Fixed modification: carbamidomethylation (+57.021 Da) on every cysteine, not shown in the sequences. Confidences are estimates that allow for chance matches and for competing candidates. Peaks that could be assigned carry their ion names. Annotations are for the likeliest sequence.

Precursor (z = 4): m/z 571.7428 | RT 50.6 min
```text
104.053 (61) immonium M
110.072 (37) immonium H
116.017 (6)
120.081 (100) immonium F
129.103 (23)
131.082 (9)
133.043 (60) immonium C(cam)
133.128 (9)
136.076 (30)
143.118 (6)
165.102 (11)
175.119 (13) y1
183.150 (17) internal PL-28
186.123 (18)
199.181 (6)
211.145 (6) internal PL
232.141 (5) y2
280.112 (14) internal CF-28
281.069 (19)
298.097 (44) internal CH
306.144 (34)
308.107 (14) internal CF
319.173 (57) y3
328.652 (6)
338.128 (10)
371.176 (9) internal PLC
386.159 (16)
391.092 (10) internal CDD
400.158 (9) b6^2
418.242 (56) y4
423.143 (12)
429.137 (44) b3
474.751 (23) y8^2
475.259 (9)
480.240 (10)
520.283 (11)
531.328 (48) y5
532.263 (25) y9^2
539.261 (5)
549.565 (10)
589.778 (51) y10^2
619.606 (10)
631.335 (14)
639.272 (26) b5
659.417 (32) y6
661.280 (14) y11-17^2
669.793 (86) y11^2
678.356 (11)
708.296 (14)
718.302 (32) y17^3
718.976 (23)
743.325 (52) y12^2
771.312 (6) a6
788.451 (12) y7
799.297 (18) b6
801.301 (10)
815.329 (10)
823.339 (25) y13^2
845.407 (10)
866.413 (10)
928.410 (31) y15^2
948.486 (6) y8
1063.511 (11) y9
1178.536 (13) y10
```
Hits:
* MCHPLCFCDDCEKLVSGR	0.99
Modified residues: only the fixed ones | Error: +2.5 ppm | Bonds covered: 15 of 17 | Protein: Ankyrin repeat domain-containing protein 27 (ANKRD27, Q96NW4) | Residues: 430-447

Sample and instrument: The material is from Homo sapiens. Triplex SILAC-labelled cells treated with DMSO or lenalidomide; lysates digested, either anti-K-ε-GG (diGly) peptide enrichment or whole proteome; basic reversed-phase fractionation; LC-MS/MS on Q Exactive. Sample details: extract: whole proteome; method: triplex SILAC (light/medium/heavy), basic reversed-phase fractionation, Q Exactive; silac mix: light DMSO, medium lenalidomide 1 uM, heavy lenalidomide 10 uM; fraction: 08. The digest was prepared with trypsin. The technique used to fragment the peptides was HCD.